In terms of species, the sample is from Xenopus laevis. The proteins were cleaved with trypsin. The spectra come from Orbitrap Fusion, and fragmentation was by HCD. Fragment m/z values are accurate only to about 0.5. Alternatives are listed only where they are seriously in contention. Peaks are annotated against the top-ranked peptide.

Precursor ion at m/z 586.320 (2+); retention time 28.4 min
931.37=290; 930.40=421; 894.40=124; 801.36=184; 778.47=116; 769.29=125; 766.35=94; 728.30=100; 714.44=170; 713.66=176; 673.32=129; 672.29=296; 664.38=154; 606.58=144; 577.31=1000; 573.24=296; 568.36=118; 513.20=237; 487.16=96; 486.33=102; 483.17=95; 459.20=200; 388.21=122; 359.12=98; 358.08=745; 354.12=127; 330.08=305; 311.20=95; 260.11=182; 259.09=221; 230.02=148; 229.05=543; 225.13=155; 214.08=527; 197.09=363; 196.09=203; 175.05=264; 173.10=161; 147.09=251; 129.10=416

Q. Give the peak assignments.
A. y1-18 129.10, y1 147.09, a2 214.08, b2-17 225.13, y2 260.11, b3-17 354.12, y3 388.21, y4 459.20, b4-17 483.17, y5 573.24, p-18^2 577.31, y6 672.29, y6 iso1 673.32, b7-18 766.35, y7 801.36, b8-18 894.40, y8 930.40, y8 iso1 931.37

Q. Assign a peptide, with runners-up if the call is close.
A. QIEEVNAQLK
Reliability: almost certain, 99%
Other contenders: nothing close

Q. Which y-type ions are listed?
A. y1, y2, y3, y4, y5, y6, y7 and y8.

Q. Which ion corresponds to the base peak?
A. At m/z 577.31: p-18^2, corresponding to the whole peptide after loss of water.